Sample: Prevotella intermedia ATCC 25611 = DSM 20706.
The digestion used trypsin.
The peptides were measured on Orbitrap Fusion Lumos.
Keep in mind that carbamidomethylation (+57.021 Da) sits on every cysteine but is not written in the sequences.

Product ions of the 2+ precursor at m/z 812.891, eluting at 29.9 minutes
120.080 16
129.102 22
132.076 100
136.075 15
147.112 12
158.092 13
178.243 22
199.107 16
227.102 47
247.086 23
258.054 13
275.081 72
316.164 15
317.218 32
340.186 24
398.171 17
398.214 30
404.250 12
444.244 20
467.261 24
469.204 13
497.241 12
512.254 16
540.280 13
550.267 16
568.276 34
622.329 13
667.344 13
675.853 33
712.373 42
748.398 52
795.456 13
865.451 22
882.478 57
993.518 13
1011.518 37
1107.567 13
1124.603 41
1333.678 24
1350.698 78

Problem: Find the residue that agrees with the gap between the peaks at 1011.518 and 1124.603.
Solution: Subtraction gives 113.085, which matches the residue mass of leucine or isoleucine (L/I) (113.084).

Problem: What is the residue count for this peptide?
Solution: 14 residues in total.

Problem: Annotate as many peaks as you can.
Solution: y1 at 147.112 | y3 at 398.214 | y4 at 512.254 | y6 at 712.373 | y8 at 882.478 | y9 at 1011.518 | y10 at 1124.603 | y12 at 1350.698 | y12²⁺ at 675.853 | b2 at 275.081 | y1-H2O at 129.102 | y8-NH3 at 865.451 | y9-H2O at 993.518 | y10-NH3 at 1107.567 | y12-NH3 at 1333.678 | y12-NH3²⁺ at 667.344 | b2-NH3 at 258.054 | a2 at 247.086 | int(PE-CO) at 199.107 | int(PE) at 227.102 | int(PEL) at 340.186

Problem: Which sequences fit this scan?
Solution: NCPELEGISLNHNK
Chance of being right: 99%

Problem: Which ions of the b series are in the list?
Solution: b2.

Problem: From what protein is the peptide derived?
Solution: Leucine rich repeat protein (PIOMA14_I_1926, A0A0T7AN74), residues 640 to 653; the same sequence is also encoded elsewhere (other genes: 11).

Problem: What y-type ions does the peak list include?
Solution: y1, y3, y4, y6, y8, y9, y10 and y12.